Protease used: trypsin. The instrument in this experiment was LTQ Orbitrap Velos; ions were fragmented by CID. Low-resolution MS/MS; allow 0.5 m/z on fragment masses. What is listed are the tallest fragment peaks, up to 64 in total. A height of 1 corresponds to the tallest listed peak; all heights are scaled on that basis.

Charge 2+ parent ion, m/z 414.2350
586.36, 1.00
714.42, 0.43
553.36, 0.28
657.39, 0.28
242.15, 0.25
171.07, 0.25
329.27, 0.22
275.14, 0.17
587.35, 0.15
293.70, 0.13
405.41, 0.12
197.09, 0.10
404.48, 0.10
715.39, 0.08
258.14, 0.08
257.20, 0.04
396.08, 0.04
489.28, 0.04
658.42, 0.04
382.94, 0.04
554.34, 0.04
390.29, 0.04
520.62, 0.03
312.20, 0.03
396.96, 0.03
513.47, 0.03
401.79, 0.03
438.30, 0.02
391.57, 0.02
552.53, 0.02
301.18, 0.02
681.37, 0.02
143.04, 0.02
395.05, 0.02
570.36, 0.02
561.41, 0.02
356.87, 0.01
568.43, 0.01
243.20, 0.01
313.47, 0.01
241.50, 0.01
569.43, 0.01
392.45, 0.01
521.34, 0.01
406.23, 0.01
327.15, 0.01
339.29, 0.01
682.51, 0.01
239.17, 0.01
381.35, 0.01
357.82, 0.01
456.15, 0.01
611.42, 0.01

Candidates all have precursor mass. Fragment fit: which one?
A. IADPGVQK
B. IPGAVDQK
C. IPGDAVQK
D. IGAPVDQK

D, namely IGAPVDQK.

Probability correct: 99%
Explained peaks: 171.07 [b2], 242.15 [b3], 257.20 [y2-H2O], 258.14 [y2-NH3], 275.14 [y2], 293.70 [y5^2], 329.27 [y6^2], 390.29 [y3], 405.41 [prec-H2O^2], 438.30 [b5], 489.28 [y4], 553.36 [b6], 554.34 [b6 13C], 586.36 [y5], 587.35 [y5 13C], 657.39 [y6], 658.42 [y6 13C], 714.42 [y7], 715.39 [y7 13C]